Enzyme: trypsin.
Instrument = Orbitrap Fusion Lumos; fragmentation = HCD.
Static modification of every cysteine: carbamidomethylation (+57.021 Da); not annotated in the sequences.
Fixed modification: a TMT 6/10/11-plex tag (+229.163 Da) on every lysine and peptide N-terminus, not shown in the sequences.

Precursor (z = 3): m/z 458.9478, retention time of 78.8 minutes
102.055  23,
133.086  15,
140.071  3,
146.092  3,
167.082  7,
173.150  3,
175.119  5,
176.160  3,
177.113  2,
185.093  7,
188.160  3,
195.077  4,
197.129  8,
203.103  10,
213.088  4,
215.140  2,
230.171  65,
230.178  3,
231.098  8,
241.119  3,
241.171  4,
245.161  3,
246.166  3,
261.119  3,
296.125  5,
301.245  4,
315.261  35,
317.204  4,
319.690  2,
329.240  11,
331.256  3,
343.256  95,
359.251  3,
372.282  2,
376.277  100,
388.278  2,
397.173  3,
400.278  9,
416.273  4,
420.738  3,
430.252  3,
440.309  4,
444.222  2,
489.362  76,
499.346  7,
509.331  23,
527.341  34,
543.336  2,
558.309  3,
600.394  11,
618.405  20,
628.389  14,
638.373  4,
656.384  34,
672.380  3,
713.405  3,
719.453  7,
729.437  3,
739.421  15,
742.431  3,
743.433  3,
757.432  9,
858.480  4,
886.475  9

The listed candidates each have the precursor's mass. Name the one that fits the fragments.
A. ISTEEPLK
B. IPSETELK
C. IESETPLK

B, namely IPSETELK.

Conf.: near certain
Annotation:
imm. E	102.055
internal PS-H2O	167.082
internal PS	185.093
internal ET-CO	203.103
internal ET-H2O	213.088
whole tag	230.171
internal ET	231.098
a1	315.261
b1	343.256
y1-NH3	359.251
y1	376.277
b2	440.309
y2	489.362
a3	499.346
b3-H2O	509.331
b3	527.341
y3-H2O	600.394
y3	618.405
a4	628.389
b4-H2O	638.373
b4	656.384
y4	719.453
a5	729.437
b5-H2O	739.421
b5	757.432
a6	858.480
b6	886.475